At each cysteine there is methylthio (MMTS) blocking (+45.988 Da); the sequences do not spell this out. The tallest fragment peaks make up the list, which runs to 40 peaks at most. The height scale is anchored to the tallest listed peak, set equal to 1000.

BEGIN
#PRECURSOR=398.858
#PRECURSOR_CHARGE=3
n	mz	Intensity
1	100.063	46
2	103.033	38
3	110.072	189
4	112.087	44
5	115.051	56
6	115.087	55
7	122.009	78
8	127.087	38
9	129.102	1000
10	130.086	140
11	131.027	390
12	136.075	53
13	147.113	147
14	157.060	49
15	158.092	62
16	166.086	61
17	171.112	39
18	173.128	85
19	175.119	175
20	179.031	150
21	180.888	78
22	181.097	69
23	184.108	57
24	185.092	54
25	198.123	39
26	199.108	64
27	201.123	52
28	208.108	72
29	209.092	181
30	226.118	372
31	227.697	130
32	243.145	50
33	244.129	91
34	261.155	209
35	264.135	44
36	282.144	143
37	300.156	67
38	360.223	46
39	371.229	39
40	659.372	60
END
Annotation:
y1-H2O	129.102
y1-NH3	130.086
y1	147.113
a2	179.031
y2-H2O	243.145
y2-NH3	244.129
y2	261.155
y3	360.223
y6	659.372
Putative peptide: GCSNKPTTVNK
Certainty: fairly confident, 90%
Modified residues: only the fixed ones; Elemental formula: C47H83N15O17S2; Bond coverage: 4 of 10; From protein: Protein NEDD1 (NEDD1, Q8NHV4); Organism: Homo sapiens; Observed mass: 1193.552 Da; Order taken from the database: G1-K5, P6-T8

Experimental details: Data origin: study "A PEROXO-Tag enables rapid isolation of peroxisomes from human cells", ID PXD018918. Sample organism: Homo sapiens. Sample conditions: strain: HEK293T; material: whole-cell lysate; extract: none (whole-cell digest); pool: Control-PEROXO and HA-PEROXO cells combined, high pH fractionated. Proteins were cut into peptides with trypsin. Measurements were performed with Q Exactive HF-X as the instrument.